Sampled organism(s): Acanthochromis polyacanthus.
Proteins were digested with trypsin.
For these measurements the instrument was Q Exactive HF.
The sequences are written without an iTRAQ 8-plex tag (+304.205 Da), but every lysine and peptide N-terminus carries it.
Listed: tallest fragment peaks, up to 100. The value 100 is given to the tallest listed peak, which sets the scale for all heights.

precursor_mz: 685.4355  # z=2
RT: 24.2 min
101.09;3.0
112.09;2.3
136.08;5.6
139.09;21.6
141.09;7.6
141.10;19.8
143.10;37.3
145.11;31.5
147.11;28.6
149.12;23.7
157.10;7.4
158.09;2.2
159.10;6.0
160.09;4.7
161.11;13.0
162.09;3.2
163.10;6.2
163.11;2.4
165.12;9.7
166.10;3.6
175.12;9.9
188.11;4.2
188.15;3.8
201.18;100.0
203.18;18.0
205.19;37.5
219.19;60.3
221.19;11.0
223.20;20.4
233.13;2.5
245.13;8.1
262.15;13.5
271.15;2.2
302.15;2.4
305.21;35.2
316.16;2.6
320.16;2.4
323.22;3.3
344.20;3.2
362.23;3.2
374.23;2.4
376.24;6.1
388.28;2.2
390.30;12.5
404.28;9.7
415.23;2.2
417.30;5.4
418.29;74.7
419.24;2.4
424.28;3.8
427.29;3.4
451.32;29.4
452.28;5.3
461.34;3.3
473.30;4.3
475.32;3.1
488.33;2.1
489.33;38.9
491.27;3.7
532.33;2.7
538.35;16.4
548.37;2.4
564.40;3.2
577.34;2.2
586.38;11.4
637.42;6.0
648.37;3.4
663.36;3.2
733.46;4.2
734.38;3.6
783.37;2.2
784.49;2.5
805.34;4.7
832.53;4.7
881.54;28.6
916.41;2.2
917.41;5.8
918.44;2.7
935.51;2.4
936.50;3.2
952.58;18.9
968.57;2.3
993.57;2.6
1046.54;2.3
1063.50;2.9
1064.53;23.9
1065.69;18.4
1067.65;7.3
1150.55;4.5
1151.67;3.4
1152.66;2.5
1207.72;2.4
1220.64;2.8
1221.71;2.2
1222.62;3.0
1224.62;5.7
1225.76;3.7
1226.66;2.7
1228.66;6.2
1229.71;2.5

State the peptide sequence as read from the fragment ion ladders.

The precursor's neutral mass is 1368.856 Da, given m/z 685.4355 and charge 2+.

For the y series, read from the C-terminus and start from water plus a proton (19.018):
y1 451.32: +432.30 = K(+304.21)
y2 538.35: +87.03 = S
y3 637.42: +99.07 = V
y4 784.49: +147.07 = F
y5 881.54: +97.05 = P
y6 952.58: +71.04 = A
Interval from the last y ion to the full peptide (MH+): 417.28 = L/I with the terminal +304.21

Series: b; read from: N-terminus; start: a proton (1.007):
b1 418.29: +417.28 = L/I with the terminal +304.21
b2 489.33: +71.04 = A
b3 586.38: +97.05 = P
b4 733.46: +147.08 = F
b5 832.53: +99.07 = V
Delta (MH+ - H2O - last b): 519.32 = perhaps K(+304.21) + S (order unknown)

Matched peptide: IAPFVSK. Calculated mass: 1368.859 Da. Telling L from I takes more than these masses.

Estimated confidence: almost certain, 99%
Annotation:
451.32  y1
538.35  y2
637.42  y3
784.49  y4
881.54  y5
952.58  y6
418.29  b1
489.33  b2
586.38  b3
733.46  b4
832.53  b5
390.30  a1
461.34  a2
316.16  int APF
344.20  int PFV
415.23  int APFV
305.21  cleaved tag